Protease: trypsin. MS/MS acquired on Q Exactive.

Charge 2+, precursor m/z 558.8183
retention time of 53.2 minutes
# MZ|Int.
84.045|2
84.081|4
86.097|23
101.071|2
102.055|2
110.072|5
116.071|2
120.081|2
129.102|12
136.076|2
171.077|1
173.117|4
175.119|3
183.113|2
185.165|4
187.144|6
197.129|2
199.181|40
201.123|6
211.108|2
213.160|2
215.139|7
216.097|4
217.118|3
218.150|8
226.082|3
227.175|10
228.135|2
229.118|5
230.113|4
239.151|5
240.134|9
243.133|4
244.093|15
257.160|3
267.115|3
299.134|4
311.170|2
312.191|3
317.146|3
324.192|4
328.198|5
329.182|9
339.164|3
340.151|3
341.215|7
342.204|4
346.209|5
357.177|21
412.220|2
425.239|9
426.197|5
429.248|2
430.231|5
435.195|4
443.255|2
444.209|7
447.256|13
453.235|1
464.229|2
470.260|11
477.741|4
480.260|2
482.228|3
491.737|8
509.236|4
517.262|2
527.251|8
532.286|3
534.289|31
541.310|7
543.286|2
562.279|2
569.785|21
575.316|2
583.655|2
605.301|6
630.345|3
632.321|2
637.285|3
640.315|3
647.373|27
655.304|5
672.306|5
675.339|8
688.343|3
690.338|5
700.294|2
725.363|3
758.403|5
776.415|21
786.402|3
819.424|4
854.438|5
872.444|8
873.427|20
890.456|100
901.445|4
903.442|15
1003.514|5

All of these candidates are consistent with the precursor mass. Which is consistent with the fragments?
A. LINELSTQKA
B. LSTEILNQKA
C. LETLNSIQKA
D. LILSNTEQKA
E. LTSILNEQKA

A, namely LINELSTQKA. In terms of matched b and y ions, the counts are 11 for A, 3 for B, 3 for C, 5 for D and 3 for E.

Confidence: 0.99
Peak annotations: imm(E-H2O) = 84.045, imm(K-NH3) = 84.081, imm(L/I) = 86.097, imm(Q) = 101.071, imm(E) = 102.055, a2 = 199.181, y2-NH3 = 201.123, int EL-CO = 215.139, int NE-CO = 216.097, y2 = 218.150, int NE-H2O = 226.082, b2 = 227.175, int IN = 228.135, int TQ = 230.113, int EL = 243.133, int NE = 244.093, int QK = 257.160, int STQ-H2O = 299.134, int STQ = 317.146, y6^2 = 324.192, y3-H2O = 328.198, y3-NH3 = 329.182, int INE-H2O = 339.164, b3 = 341.215, y3 = 346.209, int INE = 357.177, y4-H2O = 429.248, y4-NH3 = 430.231, int NELS = 444.209, y4 = 447.256, b4-NH3 = 453.235, b4 = 470.260, y5-NH3 = 517.262, y5 = 534.289, y6-NH3 = 630.345, y6 = 647.373, y7-H2O = 758.403, y7 = 776.415, y8-H2O = 872.444, y8-NH3 = 873.427, y8 = 890.456